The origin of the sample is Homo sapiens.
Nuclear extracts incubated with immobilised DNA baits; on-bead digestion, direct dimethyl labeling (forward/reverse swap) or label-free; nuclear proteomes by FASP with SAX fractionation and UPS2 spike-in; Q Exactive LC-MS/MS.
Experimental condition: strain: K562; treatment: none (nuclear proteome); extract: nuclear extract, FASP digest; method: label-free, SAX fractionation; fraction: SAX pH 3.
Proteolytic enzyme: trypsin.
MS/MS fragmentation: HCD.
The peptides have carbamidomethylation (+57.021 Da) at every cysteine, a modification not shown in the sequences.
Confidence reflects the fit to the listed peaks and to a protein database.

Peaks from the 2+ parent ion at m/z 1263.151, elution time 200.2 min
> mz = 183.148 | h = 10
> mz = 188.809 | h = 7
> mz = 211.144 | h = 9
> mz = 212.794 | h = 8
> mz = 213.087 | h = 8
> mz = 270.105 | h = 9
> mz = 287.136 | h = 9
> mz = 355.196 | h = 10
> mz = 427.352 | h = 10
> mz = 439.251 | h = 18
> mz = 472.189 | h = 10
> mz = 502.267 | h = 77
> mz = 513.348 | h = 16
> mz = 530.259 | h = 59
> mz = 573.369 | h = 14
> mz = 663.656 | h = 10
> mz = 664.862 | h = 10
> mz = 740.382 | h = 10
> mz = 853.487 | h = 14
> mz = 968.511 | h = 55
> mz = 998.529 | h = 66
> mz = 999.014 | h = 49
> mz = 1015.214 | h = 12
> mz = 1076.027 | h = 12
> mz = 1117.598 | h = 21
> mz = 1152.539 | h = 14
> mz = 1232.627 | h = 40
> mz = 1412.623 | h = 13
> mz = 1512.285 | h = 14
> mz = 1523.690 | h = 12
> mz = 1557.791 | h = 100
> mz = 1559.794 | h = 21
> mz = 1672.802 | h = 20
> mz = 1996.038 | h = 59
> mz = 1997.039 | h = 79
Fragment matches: y_5 at 573.369 | y_10 at 1117.598 | y_11 at 1232.627 | y_14 at 1557.791 | y_15 at 1672.802 | y_18 at 1996.038 | y_18++ at 998.529 | b_5 at 530.259 | b_8 at 853.487 | b_9 at 968.511 | a_5 at 502.267 | IP-CO internal at 183.148 | IP internal at 211.144 | PD internal at 213.087 | PLLD internal at 439.251 | y_18 M+1 at 1997.039
Putative peptide: FPDGIPLLDPIDDMGIQDQGLKK, 0.90
PTMs: none
Molecular formula: C113H181N27O36S
Calculated mass: 2524.2883 Da
Bonds covered: 6 of 22
Source protein: Exosome RNA helicase MTR4 (MTREX, P42285)
Protein positions: 770-792
Residues whose order the peaks leave open: F1-I5, P6-L8, P10-D12, M14-D18, Q19-K23